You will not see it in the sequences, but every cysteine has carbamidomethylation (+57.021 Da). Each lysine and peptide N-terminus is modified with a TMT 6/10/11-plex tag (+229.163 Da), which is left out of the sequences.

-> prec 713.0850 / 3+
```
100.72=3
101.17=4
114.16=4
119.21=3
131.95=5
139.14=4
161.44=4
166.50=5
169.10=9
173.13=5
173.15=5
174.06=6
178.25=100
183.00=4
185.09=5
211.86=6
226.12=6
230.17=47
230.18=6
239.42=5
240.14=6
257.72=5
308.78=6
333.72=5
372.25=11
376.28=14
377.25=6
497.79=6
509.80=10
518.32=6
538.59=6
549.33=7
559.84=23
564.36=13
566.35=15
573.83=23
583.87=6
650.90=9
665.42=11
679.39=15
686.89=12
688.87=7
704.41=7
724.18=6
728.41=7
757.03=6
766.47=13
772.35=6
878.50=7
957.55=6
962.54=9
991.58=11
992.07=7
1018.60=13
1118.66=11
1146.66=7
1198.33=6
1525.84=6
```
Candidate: SKTENQPQTVW(kyn)K [90%]
Molecular formula: C86[13C]12H160N21[15N]3O28; Calculated mass: 2136.2148 Da; Explained intensity: 31%; Backbone bonds with an ion: 6 of 11; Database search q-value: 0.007; Source protein: DUF7479 domain-containing protein (Dhaf_3144, B8G1B4); Taxon: Desulfitobacterium hafniense; Neutral mass: 2136.233 Da; Residues whose order the peaks leave open: S1-N5, P7-Q8
Ions assigned: 230.17 -> cleaved tag; 573.83 -> b6++; 566.35 -> y2+; 376.28 -> y1+; 766.47 -> y4+; 1018.60 -> b5+; 665.42 -> y3+; 1118.66 -> a6+; 991.58 -> y6+; 509.80 -> b5++; 549.33 -> y2-NH3+; 1146.66 -> b6+

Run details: Species of origin: Desulfitobacterium hafniense DCB-2. Sample conditions: strain: DCB-2; material: cells; extract: OFF-Gel peptide fraction; fraction: 11. Proteins were subjected to digestion with trypsin. MS2 spectra: HCD, acquired on Orbitrap Fusion Lumos.